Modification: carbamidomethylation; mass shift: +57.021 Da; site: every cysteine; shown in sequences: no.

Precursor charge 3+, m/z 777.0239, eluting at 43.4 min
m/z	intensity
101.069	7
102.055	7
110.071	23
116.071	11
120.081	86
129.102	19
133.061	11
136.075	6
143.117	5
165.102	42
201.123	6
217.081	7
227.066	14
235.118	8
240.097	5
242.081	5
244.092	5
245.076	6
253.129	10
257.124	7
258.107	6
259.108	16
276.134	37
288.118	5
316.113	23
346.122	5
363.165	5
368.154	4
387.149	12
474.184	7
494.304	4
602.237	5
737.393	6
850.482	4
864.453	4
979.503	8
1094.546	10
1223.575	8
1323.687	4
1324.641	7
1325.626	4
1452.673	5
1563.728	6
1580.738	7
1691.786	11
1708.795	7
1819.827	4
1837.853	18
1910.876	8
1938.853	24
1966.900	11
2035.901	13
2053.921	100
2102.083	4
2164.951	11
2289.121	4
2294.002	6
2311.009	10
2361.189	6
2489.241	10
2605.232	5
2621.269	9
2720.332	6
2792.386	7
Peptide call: FQSEEQQQTEDELQDKIHP (almost certain)
Formula: C98H149N27O39
Calculated mass: 2328.0506 Da
Matched intensity: 68%
Bonds covered: 15 of 18
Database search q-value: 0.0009
From protein: Beta-casein (CSN2, P02666)
Species: Bos taurus
Neutral mass: 2328.050 Da
Ion assignments: 102.055 imm(E), 110.071 imm(H), 116.071 y(1), 120.081 imm(F), 217.081 SE internal, 227.066 ED-H2O internal, 235.118 y(2)-H2O, 240.097 EQ-H2O internal, 244.092 QD internal, 245.076 ED internal, 253.129 y(2), 257.124 QQ internal, 258.107 EQ internal, 259.108 b(2)-NH3, 276.134 b(2), 346.122 SEE internal, 363.165 b(3), 387.149 EEQ internal, 474.184 QSEE internal, 494.304 y(4), 737.393 y(6), 850.482 y(7), 979.503 y(8), 1094.546 y(9), 1223.575 y(10), 1324.641 y(11), 1452.673 y(12), 1563.728 y(13)-NH3, 1580.738 y(13), 1691.786 y(14)-NH3, 1708.795 y(14), 1819.827 y(15)-H2O, 1837.853 y(15), 1966.900 y(16), 2035.901 y(17)-H2O, 2053.921 y(17), 2164.951 y(18)-NH3

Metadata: Organism(s): Mus musculus. The study asks whether raised plasma GLP-1 and PYY after bariatric surgery come from changes in gut hormone production. Peptides were profiled in stomach, intestinal regions and pancreas of mice after vertical sleeve gastrectomy or sham surgery. Conditions of this sample: extract: 80% acetonitrile supernatant, HLB solid phase extraction, reduced and alkylated peptides. Digestion protocol: none (no protease). The mass spectrometer used for acquisition was Q Exactive.